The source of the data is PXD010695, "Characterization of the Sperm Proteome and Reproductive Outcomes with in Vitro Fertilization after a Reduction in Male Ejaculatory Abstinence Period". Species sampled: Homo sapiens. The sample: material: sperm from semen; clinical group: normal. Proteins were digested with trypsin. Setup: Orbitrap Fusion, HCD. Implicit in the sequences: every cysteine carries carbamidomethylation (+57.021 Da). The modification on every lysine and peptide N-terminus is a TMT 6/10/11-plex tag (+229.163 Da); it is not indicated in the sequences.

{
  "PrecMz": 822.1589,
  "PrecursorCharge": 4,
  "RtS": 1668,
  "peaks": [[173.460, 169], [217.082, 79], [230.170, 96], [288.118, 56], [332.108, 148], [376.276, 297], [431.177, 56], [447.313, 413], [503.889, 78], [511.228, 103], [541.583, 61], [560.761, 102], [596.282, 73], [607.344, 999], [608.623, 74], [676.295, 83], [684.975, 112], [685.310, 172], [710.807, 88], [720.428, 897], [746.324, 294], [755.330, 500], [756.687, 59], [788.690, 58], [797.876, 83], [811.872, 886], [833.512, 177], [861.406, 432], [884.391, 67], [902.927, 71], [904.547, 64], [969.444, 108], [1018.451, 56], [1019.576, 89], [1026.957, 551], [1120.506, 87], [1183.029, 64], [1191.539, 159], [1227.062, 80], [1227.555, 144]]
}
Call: ENNHCHVACSALVTDDLTDAIICAK
Certainty: very strong, 99%
Mods: only the fixed ones
Elemental formula: C131[13C]8H227N37[15N]2O46S3
Precursor mass error: +2.2 ppm
Matched intensity: 93%
Protein's organism: Homo sapiens
Observed mass: 3284.606 Da
Stretches of unproven order: E1-C5, S10-A11, T14-D15, L17-T18
Fragment assignments: [(607.344, "y3"), (720.428, "y4"), (811.872, "b12^2"), (1026.957, "b16^2"), (755.330, "b11^2"), (861.406, "b13^2"), (447.313, "y2"), (376.276, "y1"), (746.324, "b11-18^2"), (833.512, "y5"), (685.310, "b16^3 13C"), (332.108, "int(TDD)"), (1227.555, "b20^2 13C"), (684.975, "b16^3"), (969.444, "b15^2"), (511.228, "b6^2"), (560.761, "b7^2"), (230.170, "whole tag"), (1019.576, "y7"), (710.807, "b10-18^2"), (1120.506, "b7"), (676.295, "b9^2"), (1227.062, "b20^2"), (217.082, "int(TD)"), (503.889, "b11^3"), (596.282, "b8^2"), (902.927, "b14-18^2"), (884.391, "b5"), (904.547, "y6"), (1183.029, "b19-17^2"), (541.583, "b12^3"), (288.118, "int(TDA)"), (1018.451, "b16-17^2"), (431.177, "int(VTDD)")]